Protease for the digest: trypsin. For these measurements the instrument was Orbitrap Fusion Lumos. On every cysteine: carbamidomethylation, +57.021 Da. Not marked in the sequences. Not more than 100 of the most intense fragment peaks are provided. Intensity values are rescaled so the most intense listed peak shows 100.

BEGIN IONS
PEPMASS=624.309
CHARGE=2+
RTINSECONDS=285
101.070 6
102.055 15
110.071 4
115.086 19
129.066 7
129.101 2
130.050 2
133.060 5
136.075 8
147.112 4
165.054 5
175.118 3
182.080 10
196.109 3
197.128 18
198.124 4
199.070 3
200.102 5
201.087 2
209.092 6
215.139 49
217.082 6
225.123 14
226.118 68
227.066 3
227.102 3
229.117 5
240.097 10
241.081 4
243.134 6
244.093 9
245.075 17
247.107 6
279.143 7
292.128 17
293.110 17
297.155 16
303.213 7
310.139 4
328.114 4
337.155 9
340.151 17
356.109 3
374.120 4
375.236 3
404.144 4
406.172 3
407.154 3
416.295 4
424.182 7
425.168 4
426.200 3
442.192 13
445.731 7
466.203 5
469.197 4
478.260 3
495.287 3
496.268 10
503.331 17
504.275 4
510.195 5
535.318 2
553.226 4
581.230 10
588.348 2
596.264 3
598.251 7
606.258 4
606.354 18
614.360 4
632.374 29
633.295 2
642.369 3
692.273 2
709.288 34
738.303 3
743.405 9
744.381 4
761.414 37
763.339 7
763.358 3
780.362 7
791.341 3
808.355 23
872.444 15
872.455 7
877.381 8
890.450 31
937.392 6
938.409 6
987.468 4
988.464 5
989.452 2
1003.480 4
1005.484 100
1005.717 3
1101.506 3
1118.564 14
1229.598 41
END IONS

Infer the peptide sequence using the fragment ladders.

A precursor at m/z 624.309 with charge 2+ means a neutral mass of 1246.603 Da.

Beginning at water plus a proton (19.018), read the y ions from the C-terminus:
y1 147.112: +128.094 = K
y2 303.213: +156.101 = R
y3 416.295: +113.082 = L/I
y4 503.331: +87.036 = S
y5 632.374: +129.043 = E
y6 761.414: +129.040 = E
y7 890.450: +129.036 = E
y8 1005.484: +115.034 = D
y9 1118.564: +113.080 = L/I
End of the y ladder to MH+: 129.05 = E

Take a proton (1.007) as the start and read the b series from the N-terminus:
b2 243.134: +242.127 = tentatively E + L/I, or K + N, order unknown
b? 1101.506: +858.372 = a gap that this step does not resolve
Going from the last b ion to the whole peptide (MH+ minus water): 128.09 = K

The match is the peptide ELDEEESIRK. Its calculated mass is 1246.604 Da. The steps do not tell L from I, so the letters chosen there are not shown by the ladders.

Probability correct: 0.99
Explained peaks: 147.112 = y1; 303.213 = y2; 416.295 = y3; 503.331 = y4; 632.374 = y5; 761.414 = y6; 890.450 = y7; 445.731 = y7²⁺; 1005.484 = y8; 1118.564 = y9; 243.134 = b2; 1101.506 = b9; 129.101 = y1-H2O; 614.360 = y5-H2O; 743.405 = y6-H2O; 744.381 = y6-NH3; 872.444 = y7-H2O; 987.468 = y8-H2O; 988.464 = y8-NH3; 225.123 = b2-H2O; 340.151 = b3-H2O; 469.197 = b4-H2O; 102.055 = a1; 215.139 = a2; 356.109 = int DEE-H2O; 374.120 = int DEE